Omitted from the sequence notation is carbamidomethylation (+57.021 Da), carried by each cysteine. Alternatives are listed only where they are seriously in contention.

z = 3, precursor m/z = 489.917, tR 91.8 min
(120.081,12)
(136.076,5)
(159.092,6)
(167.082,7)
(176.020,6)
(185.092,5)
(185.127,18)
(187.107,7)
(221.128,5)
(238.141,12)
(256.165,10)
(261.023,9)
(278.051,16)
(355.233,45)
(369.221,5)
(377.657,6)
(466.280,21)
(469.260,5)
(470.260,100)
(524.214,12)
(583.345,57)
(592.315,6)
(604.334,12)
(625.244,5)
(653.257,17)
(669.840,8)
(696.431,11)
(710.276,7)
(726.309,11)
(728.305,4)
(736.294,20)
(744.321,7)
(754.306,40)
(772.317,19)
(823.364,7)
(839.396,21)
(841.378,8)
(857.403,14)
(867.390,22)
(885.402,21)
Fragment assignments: 185.127 y1 | 256.165 y2 | 355.233 y3 | 377.657 b6-H2O++ | 470.260 y4 | 524.214 b4-H2O | 583.345 y5 | 604.334 y10++ | 653.257 b5-H2O | 696.431 y6 | 744.321 a6 | 754.306 b6-H2O | 772.317 b6 | 857.403 a7 | 867.390 b7-H2O | 885.402 b7
Proposed sequence: EMDR[Label:13C(6)15N(4)]ETLIDVAR[Label:13C(6)15N(4)], firm, 99%
PTMs: a heavy SILAC label on R4 and a heavy SILAC label on R12 | Elemental formula: C47[13C]12H102N10[15N]8O22S | Intensity explained: 65% | Backbone bonds with an ion: 7 of 11 | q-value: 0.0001 | Observed mass: 1466.729 Da | Order not fixed by the main ion series: E1-M2, D3-T6

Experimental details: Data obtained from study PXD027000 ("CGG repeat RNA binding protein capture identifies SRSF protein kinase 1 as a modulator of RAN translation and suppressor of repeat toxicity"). In terms of species, the sample is from Homo sapiens. The study captures proteins bound to CGG repeat RNA inside cells to find regulators of repeat-associated non-AUG (RAN) translation in FXTAS. HEK293T cells were SILAC-labelled, with light cells expressing a PP7-tagged AUG-nLuc control RNA, medium cells a CGG100 repeat RNA and heavy cells a GGGGCC70 repeat RNA. Tagged RNAs were pulled down via FLAG-tagged PP7 coat protein under basal conditions or after thapsigargin-induced stress, in two independent experiments. Sample conditions: strain: HEK293T; material: cells; extract: FLAG pull-down of PP7-tagged RNA. Enzymatic digestion was performed using trypsin. Acquisition: HCD on Orbitrap Fusion.